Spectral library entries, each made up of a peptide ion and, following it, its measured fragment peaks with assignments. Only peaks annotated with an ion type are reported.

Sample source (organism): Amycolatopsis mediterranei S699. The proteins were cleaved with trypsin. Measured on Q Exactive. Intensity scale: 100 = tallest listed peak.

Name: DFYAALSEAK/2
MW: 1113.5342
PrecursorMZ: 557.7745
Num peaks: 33
84.045 2 immonium E-H2O
84.081 5 immonium K-NH3
86.097 24 immonium L/I
88.040 2 a(1)
102.055 2 immonium E
120.081 21 immonium F
129.102 8 y(1)-H2O
130.086 2 y(1)-NH3
136.076 67 immonium Y
147.113 8 y(1)
185.129 1 int(AL)
200.140 1 y(2)-H2O
201.123 3 y(2)-NH3
218.150 14 y(2)
235.107 100 a(2)
245.091 1 b(2)-H2O
256.164 1 int(AAL)
263.103 30 b(2)
283.143 3 int(FY-CO)
306.145 6 int(YAA)
311.137 1 int(FY)
329.182 4 y(3)-H2O
347.191 5 y(3)
401.204 3 int(ALSE)
408.154 1 b(3)-H2O
419.229 1 int(YAAL)
426.164 7 b(3)
434.224 16 y(4)
497.205 2 b(4)
547.310 14 y(5)
618.345 35 y(6)
689.383 48 y(7)
852.446 34 y(8)
Estimated confidence: 0.99

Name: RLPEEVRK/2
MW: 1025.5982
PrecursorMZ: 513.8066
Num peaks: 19
72.081 8 immonium V
84.081 8 immonium K-NH3
86.097 14 immonium L/I
102.056 9 immonium E
112.087 35 immonium R-NH3
129.102 32 y(1)-H2O
147.113 10 y(1)
270.191 8 b(2)
402.280 70 y(3)
440.754 49 b(7)^2+
496.290 25 b(4)
504.799 14 precursor-H2O^2+
505.294 100 precursor-NH3^2+
531.330 12 y(4)
597.336 12 a(5)
625.331 83 b(5)
724.401 39 b(6)
757.421 35 y(6)
870.508 11 y(7)
Estimated confidence: 0.99

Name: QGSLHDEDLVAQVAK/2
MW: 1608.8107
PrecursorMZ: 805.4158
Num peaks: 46
129.102 10 y(1)-H2O
130.086 9 y(1)-NH3
147.112 19 y(1)
186.087 3 b(2)
200.103 11 int(AQ)
200.139 5 y(2)-H2O
218.150 32 y(2)
253.093 2 int(HD)
255.109 3 b(3)-H2O
273.120 5 b(3)
299.171 9 int(VAQ)
317.218 10 y(3)
428.248 2 y(4)-NH3
445.279 8 y(4)
506.237 7 b(5)-NH3
516.314 19 y(5)
539.245 10 b(10)-NH3^2+
547.757 4 b(10)^2+
574.268 2 b(11)-H2O^2+
574.768 3 b(11)-NH3^2+
583.278 4 b(11)^2+
612.811 15 y(11)^2+
615.382 3 y(6)
621.261 8 b(6)-NH3
638.297 11 b(6)
669.344 2 y(12)^2+
712.870 3 y(13)^2+
728.455 9 y(7)
741.378 4 y(14)^2+
750.306 3 b(7)-NH3
796.407 41 precursor-H2O^2+
796.900 100 precursor-NH3^2+
865.339 15 b(8)-NH3
972.525 13 y(9)
978.421 20 b(9)-NH3
995.434 4 b(9)
1077.494 21 b(10)-NH3
1087.568 22 y(10)
1094.505 4 b(10)
1147.543 4 b(11)-H2O
1148.524 16 b(11)-NH3
1165.543 8 b(11)
1224.607 13 y(11)
1275.576 3 b(12)-H2O
1276.569 12 b(12)-NH3
1375.623 3 b(13)-NH3
Estimated confidence: 0.99

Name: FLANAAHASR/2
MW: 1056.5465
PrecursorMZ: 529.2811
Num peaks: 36
86.097 39 immonium L/I
110.071 7 immonium H
112.087 1 immonium R-NH3
120.081 71 immonium F
157.133 3 int(LA-CO)
158.092 4 y(1)-NH3
175.119 20 y(1)
185.129 5 int(LA)
186.087 7 int(AN)
209.103 2 int(AH)
233.164 84 a(2)
257.124 6 int(ANA)
261.159 42 b(2)
262.153 3 y(2)
271.143 2 y(5)^2+
306.665 2 y(6)^2+
332.195 3 b(3)
333.188 10 y(3)
363.684 9 y(7)^2+
390.691 2 y(8)-NH3^2+
399.203 31 y(8)^2+
447.234 2 y(9)-NH3^2+
452.235 2 y(4)-H2O
455.747 15 y(9)^2+
470.246 23 y(4)
517.277 2 b(5)
520.271 5 precursor-H2O^2+
520.764 6 precursor-NH3^2+
541.285 29 y(5)
612.321 28 y(6)
709.330 5 y(7)-NH3
726.363 40 y(7)
779.385 2 b(8)-NH3
780.378 11 y(8)-NH3
797.400 100 y(8)
910.475 6 y(9)
Estimated confidence: 0.99